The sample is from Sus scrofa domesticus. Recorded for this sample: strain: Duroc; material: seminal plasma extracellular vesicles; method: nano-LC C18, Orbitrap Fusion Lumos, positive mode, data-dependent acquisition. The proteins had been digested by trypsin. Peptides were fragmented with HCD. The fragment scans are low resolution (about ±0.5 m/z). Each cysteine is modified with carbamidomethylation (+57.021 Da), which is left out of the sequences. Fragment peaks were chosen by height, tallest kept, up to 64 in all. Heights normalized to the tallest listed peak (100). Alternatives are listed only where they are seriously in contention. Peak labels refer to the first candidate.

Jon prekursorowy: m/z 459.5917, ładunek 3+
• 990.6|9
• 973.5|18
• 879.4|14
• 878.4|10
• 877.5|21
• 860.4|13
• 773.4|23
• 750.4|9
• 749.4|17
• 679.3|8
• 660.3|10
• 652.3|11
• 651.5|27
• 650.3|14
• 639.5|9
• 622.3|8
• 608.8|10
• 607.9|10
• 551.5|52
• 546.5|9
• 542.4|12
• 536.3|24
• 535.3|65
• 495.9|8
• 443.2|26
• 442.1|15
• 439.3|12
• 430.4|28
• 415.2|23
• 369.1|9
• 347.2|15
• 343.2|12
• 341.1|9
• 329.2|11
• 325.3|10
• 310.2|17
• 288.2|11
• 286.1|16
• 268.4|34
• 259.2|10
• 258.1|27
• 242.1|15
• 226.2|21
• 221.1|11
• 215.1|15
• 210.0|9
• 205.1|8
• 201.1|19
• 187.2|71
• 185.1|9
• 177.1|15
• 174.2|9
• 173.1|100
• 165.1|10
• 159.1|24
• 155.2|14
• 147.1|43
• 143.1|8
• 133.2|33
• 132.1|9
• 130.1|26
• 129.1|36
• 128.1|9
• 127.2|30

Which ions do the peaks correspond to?
y1 (147.1); y2 (310.2); y4 (535.3); y4++ (268.4); y5 (650.3); y6 (749.4); y7 (877.5); y7++ (439.3); y8 (990.6); y8++ (495.9); y9++ (546.5); y10++ (639.5); b2 (286.1); y1-H2O (129.1); a2 (258.1); W immonium (159.1); y4 13C (536.3); y6 13C (750.4); y7 13C (878.4)

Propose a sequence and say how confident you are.
VWTLQVDPKYK
Confidence in the match: very strong, 99%

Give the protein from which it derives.
Major seminal plasma glycoprotein PSP-I (P35495), residues 52 to 62 (other genes whose proteins hold it: 5).

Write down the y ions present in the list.
y1, y2, y4, y5, y6, y7, y8, y9 and y10.